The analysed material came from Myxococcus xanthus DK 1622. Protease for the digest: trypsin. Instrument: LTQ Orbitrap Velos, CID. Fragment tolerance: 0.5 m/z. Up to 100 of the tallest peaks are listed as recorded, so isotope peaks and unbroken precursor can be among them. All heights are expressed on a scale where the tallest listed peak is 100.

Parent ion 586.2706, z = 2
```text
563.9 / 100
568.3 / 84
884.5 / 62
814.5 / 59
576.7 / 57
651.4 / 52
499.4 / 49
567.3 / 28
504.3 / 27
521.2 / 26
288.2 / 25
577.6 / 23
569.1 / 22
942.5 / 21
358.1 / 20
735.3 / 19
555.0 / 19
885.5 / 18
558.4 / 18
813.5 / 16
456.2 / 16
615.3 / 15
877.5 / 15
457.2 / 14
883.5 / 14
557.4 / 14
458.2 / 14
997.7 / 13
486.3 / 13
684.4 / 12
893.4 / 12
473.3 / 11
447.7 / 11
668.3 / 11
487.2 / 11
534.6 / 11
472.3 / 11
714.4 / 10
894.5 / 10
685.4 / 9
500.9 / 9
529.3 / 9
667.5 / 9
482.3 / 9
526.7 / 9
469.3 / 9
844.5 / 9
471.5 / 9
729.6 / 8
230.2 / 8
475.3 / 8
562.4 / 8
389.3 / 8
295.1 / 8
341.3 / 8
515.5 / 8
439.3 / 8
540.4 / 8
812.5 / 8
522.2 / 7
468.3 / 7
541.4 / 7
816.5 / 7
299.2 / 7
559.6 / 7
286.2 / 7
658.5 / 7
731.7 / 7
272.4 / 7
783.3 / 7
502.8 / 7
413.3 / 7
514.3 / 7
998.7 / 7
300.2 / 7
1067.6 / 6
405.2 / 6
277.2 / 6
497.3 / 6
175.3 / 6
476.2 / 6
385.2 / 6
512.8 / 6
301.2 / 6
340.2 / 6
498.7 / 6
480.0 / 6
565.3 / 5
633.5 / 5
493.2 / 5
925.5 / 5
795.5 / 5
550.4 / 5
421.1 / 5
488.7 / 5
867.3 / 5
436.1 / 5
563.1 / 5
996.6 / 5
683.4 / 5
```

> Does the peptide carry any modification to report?
Negative.

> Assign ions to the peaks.
884.5,b7
814.5,y6
651.4,y5
504.3,y4 or b4-NH3
521.2,b4
288.2,y2
942.5,y7
358.1,b3
885.5,b7 isotope
486.3,y4-H2O
668.3,b5
529.3,y8 2+
230.2,b2
389.3,y3
341.3,b3-NH3
522.2,b4 isotope
783.3,b6
175.3,y1
340.2,b3-H2O
633.5,y5-H2O
925.5,y7-NH3
867.3,b7-NH3

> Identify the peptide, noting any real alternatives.
NDQYFDTLR (prob. 99%)